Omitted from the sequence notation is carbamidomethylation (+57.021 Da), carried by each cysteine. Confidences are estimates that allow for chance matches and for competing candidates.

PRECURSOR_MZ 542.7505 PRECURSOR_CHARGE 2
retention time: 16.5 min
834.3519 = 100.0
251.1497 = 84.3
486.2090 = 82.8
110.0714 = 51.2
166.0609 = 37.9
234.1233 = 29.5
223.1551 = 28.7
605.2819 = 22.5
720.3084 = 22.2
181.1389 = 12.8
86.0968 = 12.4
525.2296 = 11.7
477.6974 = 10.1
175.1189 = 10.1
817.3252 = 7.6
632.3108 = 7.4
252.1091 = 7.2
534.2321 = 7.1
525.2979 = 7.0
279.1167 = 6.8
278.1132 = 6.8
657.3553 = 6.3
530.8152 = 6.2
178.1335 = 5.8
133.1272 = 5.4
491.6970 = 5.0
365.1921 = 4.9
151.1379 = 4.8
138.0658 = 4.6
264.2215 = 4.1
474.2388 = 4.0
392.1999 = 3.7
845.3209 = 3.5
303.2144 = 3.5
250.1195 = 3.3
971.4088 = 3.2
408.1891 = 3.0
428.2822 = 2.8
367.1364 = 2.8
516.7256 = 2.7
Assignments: imm. L/I (86.0968) | imm. H (110.0714) | y1 (175.1189) | a2 (223.1551) | b2 (251.1497) | internal HN (252.1091) | b3 (365.1921) | internal HND (367.1364) | y4 (474.2388) | y8-NH3++ (477.6974) | y8++ (486.2090) | precursor-NH3++ (534.2321) | y5 (605.2819) | y6 (720.3084) | y7-NH3 (817.3252) | y7 (834.3519) | y8 (971.4088)
Peptide call: LHNDMNNAR (99%)
Molecular formula: C42H69N17O15S
Intensity explained: 71%
Protein match: COP9 signalosome complex subunit 8 (COPS8, Q99627)
Protein positions: 46-54
Organism: Homo sapiens
Measured neutral mass: 1083.486 Da

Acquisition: The sample analysed here came from Homo sapiens. Recorded for this sample: strain: HCA2-hTert; material: primary fibroblasts; genotype: ATG5 knockout; treatment: heavy SILAC labeling (13C6 Arg, 13C6 Lys); time: 4 days of labeling; medium: SILAC MEM with 15% dialyzed FBS; setting: confluent quiescent culture; fraction: 2. Fragmentation | HCD.